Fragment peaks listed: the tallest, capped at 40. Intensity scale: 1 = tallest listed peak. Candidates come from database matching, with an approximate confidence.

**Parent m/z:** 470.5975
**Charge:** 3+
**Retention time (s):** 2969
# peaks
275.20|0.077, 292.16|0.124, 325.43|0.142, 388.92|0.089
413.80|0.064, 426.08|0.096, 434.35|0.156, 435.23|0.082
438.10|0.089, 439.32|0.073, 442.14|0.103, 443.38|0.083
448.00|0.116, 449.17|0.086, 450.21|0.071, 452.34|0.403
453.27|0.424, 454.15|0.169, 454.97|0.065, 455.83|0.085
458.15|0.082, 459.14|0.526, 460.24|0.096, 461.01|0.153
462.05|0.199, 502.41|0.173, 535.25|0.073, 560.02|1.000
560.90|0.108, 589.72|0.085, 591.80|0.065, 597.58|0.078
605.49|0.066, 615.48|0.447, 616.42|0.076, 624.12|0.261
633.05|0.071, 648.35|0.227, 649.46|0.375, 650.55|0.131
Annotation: y2 (275.20), b2 (292.16), y5++ (325.43), y4 (502.41), b4 (535.25), y9++ (560.02), y10++ (624.12), b5 (648.35), y5 (649.46), y5 iso1 (650.55)
Peptide: YQDQLIFINKK
Assignment confidence: confident, 99%
Other contenders: nothing close
Matched intensity: 37%
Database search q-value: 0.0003
Neutral mass: 1408.771 Da

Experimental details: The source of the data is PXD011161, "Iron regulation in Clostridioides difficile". The specimen is from Clostridioides difficile 050-P50-2011. Experimental condition: material: cells (cytoplasmic proteome); genotype: wild type; treatment: low iron; dose: 0.2 µM iron; time: exponential growth phase; medium: Clostridium difficile minimal medium (CDMM). Protein cleavage by trypsin. Acquired on LTQ Orbitrap Elite with CID. Fragment masses are of low resolution, good to about 0.5 m/z.